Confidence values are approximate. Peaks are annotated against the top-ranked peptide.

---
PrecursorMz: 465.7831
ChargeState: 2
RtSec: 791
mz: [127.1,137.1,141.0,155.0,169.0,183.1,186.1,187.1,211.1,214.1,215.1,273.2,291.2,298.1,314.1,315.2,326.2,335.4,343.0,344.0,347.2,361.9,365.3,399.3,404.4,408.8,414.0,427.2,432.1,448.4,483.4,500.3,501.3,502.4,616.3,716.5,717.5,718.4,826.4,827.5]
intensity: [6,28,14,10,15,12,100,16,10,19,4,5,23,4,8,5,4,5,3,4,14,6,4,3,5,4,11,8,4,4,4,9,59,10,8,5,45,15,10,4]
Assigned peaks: 155.0 y1 +K(+8.01); 291.2 y2 +K(+8.01); 404.4 y3 +I; 501.3 y4 +P; 616.3 y5 +D; 717.5 y6 +T; 408.8 y7 2+ +V; 214.1 b2 +NV; 315.2 b3 +T; 137.1 y1-H2O; 273.2 y2-H2O; 298.1 b3-NH3; 186.1 a2; 502.4 y4 isotope; 718.4 y6 isotope
Best hit: NVTDPIK(+8.01)K(+8.01) (prob. 99%)
Chemical formula: C28[13C]12H71N7[15N]4O13 | Calculated monoisotopic mass: 929.5517 Da | Error: -0.0 ppm | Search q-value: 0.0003 | Protein: 3-isopropylmalate dehydratase (LEU1, P07264) | Position in protein: 322-329 | Protein's organism: Saccharomyces cerevisiae | Neutral mass: 929.552 Da | Order not fixed by the main ion series: none

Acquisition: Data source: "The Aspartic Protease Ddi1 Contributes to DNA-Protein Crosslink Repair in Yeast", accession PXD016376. Biological source: Saccharomyces cerevisiae. Digestion enzyme: trypsin. For these measurements the instrument was Orbitrap Fusion and fragmentation was done by HCD. Expect fragment mass errors of up to 0.5 m/z.